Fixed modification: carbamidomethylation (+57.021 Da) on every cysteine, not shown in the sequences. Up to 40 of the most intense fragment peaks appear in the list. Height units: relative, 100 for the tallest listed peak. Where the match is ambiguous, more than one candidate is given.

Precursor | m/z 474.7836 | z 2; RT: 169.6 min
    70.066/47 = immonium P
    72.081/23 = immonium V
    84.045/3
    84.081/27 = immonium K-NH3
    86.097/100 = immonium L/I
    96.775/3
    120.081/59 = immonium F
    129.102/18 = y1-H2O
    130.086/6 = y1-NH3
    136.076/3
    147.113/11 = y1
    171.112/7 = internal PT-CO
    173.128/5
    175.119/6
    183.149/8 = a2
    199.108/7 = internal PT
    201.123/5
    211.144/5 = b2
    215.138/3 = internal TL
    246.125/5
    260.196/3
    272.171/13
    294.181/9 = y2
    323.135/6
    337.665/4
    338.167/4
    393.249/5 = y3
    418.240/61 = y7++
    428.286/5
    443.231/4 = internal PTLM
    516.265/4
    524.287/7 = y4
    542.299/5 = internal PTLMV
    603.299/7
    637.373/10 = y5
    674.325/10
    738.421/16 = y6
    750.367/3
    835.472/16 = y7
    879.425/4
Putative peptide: IPTLMVFK (very high)
Mods: none | Cleavages seen: 7 of 7 | Measured neutral mass: 947.553 Da | Cleavage: one end was not made by the enzyme | Stretches of unproven order: none

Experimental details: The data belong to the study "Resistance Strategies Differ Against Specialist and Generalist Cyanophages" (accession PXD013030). The sample: organism: Synechococcus; treatment: cyanophage infection. The peptides come from proteins digested with trypsin. Run on Q Exactive, fragmented with HCD.